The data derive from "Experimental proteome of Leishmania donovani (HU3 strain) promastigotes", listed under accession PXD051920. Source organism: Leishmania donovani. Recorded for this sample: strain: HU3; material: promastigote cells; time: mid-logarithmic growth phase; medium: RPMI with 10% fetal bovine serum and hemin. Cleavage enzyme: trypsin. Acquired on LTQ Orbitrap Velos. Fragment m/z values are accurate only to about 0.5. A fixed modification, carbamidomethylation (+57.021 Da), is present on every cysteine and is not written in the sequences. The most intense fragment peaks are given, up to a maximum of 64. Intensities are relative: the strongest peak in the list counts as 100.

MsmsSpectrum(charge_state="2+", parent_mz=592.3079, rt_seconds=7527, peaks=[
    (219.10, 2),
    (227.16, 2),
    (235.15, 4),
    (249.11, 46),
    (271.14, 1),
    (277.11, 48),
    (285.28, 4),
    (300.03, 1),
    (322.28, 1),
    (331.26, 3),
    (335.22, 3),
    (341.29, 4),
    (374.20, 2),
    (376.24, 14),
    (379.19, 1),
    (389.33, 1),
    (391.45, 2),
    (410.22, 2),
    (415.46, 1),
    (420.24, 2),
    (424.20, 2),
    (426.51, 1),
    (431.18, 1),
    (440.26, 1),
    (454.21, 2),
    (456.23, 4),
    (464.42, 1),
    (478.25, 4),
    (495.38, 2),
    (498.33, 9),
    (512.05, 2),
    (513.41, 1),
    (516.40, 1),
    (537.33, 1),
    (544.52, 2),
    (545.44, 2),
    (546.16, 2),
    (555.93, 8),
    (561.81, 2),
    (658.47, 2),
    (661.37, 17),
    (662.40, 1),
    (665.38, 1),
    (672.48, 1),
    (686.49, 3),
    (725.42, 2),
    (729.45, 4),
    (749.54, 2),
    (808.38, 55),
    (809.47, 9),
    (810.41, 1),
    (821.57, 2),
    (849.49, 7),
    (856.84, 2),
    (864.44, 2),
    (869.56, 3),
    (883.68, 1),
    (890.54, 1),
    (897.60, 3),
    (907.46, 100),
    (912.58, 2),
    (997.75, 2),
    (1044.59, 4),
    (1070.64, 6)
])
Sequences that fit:
#1 IYVFYYSTK, probability 99%
Calculated monoisotopic mass: 1182.5961 Da
Precursor error: +4.3 ppm
Cleavages seen: 6 of 8
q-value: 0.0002
Residues the ladder does not order: S7-K9
Fragment assignments: 249.11 a_2, 277.11 b_2, 331.26 y_5++, 335.22 y_3, 376.24 b_3, 454.21 y_7++, 498.33 y_4, 661.37 y_5, 662.40 y_5 isotope, 686.49 b_5, 808.38 y_6, 809.47 y_6 isotope, 849.49 b_6, 907.46 y_7, 1070.64 y_8